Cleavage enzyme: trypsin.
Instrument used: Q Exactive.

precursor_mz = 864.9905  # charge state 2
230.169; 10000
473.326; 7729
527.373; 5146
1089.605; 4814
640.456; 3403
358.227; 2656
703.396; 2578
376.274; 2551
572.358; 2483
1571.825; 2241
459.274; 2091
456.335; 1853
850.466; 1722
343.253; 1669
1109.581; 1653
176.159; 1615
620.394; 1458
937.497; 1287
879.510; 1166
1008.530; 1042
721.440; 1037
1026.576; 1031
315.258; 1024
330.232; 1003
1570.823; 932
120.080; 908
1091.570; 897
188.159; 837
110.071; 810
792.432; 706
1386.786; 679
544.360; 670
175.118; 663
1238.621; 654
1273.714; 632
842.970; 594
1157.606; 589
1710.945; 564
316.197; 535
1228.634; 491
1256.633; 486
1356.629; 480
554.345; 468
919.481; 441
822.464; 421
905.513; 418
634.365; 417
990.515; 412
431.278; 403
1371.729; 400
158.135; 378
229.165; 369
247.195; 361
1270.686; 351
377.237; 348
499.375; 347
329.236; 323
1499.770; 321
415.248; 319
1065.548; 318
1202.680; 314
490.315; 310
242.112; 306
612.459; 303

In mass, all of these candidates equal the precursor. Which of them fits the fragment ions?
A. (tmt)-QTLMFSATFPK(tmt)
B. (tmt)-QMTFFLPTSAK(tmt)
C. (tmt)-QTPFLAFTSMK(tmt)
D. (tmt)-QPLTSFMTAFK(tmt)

Answer: A ((tmt)-QTLMFSATFPK(tmt)). Match counts for b and y ions: 15 for A, 3 for B, 7 for C and 3 for D.

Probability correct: 99%
Interpreted peaks: Imm-F (120.080), tag ion (230.169), a1 (330.232), b1 (358.227), y1 (376.274), a2 (431.278), b2 (459.274), y2 (473.326), a3 (544.360), b3-H2O (554.345), b3 (572.358), y3 (620.394), b4 (703.396), y4 (721.440), a5 (822.464), b5 (850.466), y6 (879.510), b6-H2O (919.481), b6 (937.497), b7-H2O (990.515), b7 (1008.530), y7 (1026.576), b8-H2O (1091.570), b8 (1109.581), y8 (1157.606)